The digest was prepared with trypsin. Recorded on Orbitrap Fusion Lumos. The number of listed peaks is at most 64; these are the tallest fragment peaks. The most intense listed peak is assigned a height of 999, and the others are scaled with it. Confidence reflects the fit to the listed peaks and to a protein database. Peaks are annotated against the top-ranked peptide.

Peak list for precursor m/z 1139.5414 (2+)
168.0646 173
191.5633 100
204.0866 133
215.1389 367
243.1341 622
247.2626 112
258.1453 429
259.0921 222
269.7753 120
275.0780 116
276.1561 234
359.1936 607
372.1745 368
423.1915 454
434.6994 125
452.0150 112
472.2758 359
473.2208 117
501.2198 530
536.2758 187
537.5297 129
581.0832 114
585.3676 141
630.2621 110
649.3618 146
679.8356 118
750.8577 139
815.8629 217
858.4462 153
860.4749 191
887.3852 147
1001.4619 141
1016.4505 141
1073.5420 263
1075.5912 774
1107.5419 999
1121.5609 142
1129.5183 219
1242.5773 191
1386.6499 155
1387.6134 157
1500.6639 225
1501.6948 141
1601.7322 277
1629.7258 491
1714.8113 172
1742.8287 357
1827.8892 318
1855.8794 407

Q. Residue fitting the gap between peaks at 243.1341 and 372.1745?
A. A gap of 129.0404 fits glutamate (E), residue mass 129.0426.

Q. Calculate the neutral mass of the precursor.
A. In daltons, 2277.068, from (m/z − 1.00728) × 2.

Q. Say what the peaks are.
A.
ion	m/z
a(2)	215.1389
b(2)	243.1341
y(2)-H2O	258.1453
internal EE	259.0921
y(2)	276.1561
y(3)-CH4SO	359.1936
b(3)	372.1745
y(3)	423.1915
y(4)-CH4SO	472.2758
b(4)	501.2198
y(4)	536.2758
y(5)	649.3618
b(12)++	750.8577
precursor-CH4SO++	1107.5419
y(9)	1121.5609
b(11)	1386.6499
b(12)	1500.6639
a(13)	1601.7322
b(13)	1629.7258
a(14)	1714.8113
b(14)	1742.8287
a(15)	1827.8892
b(15)	1855.8794

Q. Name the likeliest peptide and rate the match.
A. LEEELEEERTQNELLM(+15.99)EK
Reliability: near certain, 99%

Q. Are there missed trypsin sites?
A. 1 left uncut: after R9.

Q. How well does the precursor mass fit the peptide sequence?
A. The calculated value is m/z 1139.5414, and the resulting error is 0.0 ppm.